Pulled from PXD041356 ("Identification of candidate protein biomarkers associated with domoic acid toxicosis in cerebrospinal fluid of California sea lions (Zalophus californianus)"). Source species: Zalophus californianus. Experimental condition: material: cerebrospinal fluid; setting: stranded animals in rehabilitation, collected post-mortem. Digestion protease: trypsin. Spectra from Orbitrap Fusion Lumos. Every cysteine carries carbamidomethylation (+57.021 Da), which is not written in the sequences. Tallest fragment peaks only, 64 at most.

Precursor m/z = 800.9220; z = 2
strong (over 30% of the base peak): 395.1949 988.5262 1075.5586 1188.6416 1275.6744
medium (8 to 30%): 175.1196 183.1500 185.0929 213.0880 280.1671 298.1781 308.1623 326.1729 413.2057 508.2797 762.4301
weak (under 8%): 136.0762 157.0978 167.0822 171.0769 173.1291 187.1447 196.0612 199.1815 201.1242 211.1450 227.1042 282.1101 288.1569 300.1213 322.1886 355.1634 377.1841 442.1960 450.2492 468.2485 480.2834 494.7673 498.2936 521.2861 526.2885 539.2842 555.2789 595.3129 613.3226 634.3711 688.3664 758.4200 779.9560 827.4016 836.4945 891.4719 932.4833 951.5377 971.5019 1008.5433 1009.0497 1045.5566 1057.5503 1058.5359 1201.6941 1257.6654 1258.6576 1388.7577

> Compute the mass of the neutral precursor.
The expression (m/z − 1.00728) × 2 evaluates to 1599.829 Da.

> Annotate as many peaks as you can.
175.1196: y1 +R
322.1886: y2 +F
450.2492: y3 +Q
521.2861: y4 +A
634.3711: y5 +L
762.4301: y6 +Q
891.4719: y7 +E
988.5262: y8 +P
494.7673: y8^2
1075.5586: y9 +S
1188.6416: y10 +I
1275.6744: y11 +S
1388.7577: y12 +I
213.0880: b2 +DP
326.1729: b3 +I
413.2057: b4 +S
526.2885: b5 +I
613.3226: b6 +S
971.5019: y8-NH3
1057.5503: y9-H2O
1058.5359: y9-NH3
1257.6654: y11-H2O
1258.6576: y11-NH3
308.1623: b3-H2O
395.1949: b4-H2O
508.2797: b5-H2O
595.3129: b6-H2O
185.0929: a2
298.1781: a3
498.2936: a5
173.1291: internal IS-CO
183.1500: internal PI-CO
201.1242: internal IS
211.1450: internal PI
227.1042: internal PE
288.1569: internal SIS
355.1634: internal PEQ
442.1960: internal SPEQ
468.2485: internal PEQL
539.2842: internal PEQLA

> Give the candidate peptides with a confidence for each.
DPISISPEQLAQFR (99%)

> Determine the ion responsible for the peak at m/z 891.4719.
The ion at m/z 891.4719 is y7, corresponding to the last 7 residues (EQLAQFR), charge 1+.

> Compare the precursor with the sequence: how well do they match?
The m/z calculates to 800.9201, so the error is +2.4 ppm.

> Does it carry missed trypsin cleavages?
No missed cleavages.